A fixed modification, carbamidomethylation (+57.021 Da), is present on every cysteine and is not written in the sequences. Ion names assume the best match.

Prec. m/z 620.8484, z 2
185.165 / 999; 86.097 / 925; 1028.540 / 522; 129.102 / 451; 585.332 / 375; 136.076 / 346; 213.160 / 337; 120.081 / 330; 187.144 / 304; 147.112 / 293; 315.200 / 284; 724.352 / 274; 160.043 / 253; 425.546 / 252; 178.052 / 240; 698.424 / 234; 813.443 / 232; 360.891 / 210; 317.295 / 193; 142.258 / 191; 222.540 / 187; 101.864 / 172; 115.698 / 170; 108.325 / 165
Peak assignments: 185.165 is a2, 86.097 is imm. L/I, 1028.540 is y10, 129.102 is y1-H2O, 585.332 is y6, 213.160 is b2, 147.112 is y1, 315.200 is y3, 698.424 is y7, 813.443 is y8
Match: VLTNDLGVNPAK
Assignment confidence: 0.99
Precursor error: -0.0 ppm
Cleavages seen: 6 of 11
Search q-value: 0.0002

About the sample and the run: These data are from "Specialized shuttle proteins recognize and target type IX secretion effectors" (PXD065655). Derived from Flavobacterium johnsoniae. Sample details: strain: CJ1827 (streptomycin-resistant derivative of ATCC 17061); material: cell lysate; medium: Casitone Yeast Extract (CYE); extract: anti-GFP co-immunoprecipitation after DSSO cross-linking. The sample was digested using trypsin. Acquisition was done on Q Exactive Plus. Fragment m/z values are singly charged equivalents where a charge could be assigned, and as recorded otherwise.